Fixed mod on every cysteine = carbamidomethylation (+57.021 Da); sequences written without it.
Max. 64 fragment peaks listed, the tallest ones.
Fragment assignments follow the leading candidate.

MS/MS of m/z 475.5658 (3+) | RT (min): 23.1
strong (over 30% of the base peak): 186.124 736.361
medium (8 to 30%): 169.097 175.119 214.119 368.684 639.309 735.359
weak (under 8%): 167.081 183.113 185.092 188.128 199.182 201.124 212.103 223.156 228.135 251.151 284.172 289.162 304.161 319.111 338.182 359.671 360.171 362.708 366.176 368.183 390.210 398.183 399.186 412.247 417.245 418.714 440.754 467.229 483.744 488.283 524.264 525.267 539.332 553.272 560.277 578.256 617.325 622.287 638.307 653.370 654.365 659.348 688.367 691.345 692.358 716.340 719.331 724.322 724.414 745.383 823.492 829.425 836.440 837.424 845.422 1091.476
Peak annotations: 175.119 (y1 +R) | 289.162 (y2 +N) | 390.210 (y3 +T) | 553.272 (y4 +Y) | 716.340 (y5 +Y) | 829.425 (y6 +I) | 483.744 (y7^2 +H) | 578.256 (b5-H2O) | 691.345 (b6-H2O)
Best candidate: ETDLHIYYTNR
Probability correct: 90%
PTMs: none
Precursor error: +1.7 ppm
Share of listed intensity explained: 11%
Bond coverage: 7 of 10
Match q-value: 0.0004
Neutral mass: 1423.676 Da
Order not fixed by the main ion series: E1-L4

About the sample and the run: Recorded for this sample: organism: Plasmodium falciparum; strain: NF54; extract: streptavidin pull-down of biotinylated proteins; method: nanoLC-MS/MS Orbitrap Exploris 480 DDA positive mode. The protein sample was treated with trypsin for digestion. Spectra were acquired by HCD fragmentation.